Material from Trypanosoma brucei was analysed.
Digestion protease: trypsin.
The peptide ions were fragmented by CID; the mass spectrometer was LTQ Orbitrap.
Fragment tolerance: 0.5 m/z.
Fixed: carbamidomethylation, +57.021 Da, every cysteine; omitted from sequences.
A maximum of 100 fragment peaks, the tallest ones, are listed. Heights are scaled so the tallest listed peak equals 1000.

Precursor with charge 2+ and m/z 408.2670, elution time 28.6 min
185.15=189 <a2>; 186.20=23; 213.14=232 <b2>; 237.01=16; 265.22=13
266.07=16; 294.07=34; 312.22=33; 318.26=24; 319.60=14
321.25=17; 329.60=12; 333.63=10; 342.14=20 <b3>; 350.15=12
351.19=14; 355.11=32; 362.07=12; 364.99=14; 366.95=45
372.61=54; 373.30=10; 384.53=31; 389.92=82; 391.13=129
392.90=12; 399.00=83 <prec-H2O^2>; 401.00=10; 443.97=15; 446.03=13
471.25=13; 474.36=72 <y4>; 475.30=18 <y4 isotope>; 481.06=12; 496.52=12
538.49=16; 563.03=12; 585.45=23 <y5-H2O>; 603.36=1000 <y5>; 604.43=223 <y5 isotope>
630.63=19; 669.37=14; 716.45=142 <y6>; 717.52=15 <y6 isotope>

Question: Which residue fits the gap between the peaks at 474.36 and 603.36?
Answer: Observed difference: 129.00. Matching residue: glutamate (E). Residue mass: 129.04.

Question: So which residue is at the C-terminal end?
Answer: That is lysine (K).

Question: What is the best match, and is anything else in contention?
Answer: VLEITIK
Reliability: probable

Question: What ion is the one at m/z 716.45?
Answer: The peak at m/z 716.45 comes from y6, that is, the last 6 residues (LEITIK), charge 1+.

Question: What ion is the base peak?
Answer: That peak, m/z 603.36, is y5: the last 5 residues (EITIK), charge 1+.

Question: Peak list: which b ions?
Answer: b2 and b3.

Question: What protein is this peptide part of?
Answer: Heat shock protein, putative (Tb10.389.0880, Q388X2), residues 445 to 451.